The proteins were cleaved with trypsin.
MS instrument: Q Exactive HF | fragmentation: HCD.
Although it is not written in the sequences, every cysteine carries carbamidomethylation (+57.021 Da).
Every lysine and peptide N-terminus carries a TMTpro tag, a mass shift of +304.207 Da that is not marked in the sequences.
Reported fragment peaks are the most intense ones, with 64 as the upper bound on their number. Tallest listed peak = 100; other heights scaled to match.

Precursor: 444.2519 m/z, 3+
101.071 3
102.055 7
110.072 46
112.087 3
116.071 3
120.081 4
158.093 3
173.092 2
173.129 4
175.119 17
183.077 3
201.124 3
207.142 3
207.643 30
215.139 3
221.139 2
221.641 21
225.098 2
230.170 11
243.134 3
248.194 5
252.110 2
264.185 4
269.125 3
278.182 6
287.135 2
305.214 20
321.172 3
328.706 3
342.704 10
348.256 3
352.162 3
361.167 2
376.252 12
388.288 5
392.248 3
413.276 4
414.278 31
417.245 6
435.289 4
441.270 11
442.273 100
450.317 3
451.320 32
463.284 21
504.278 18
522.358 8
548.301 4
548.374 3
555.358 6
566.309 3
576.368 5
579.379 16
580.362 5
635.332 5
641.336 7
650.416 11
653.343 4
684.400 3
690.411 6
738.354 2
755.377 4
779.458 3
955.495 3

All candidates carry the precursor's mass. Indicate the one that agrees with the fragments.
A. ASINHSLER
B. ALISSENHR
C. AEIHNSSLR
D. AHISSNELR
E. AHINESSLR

ASINHSLER, labeled A. Matched ions (b and y): 11 for A, 3 for B, 3 for C, 4 for D and 3 for E.

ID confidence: 99%
Identified fragments:
102.06	imm E
110.07	imm H
112.09	imm R-17
158.09	y1-17
175.12	y1
287.14	y2-17
305.21	tag ion
321.17	y5(2+)
348.26	a1
376.25	b1
417.25	y3
435.29	a2
463.28	b2
504.28	y4
548.37	a3
576.37	b3
641.34	y5
690.41	b4
738.35	y6-17
755.38	y6
955.50	y8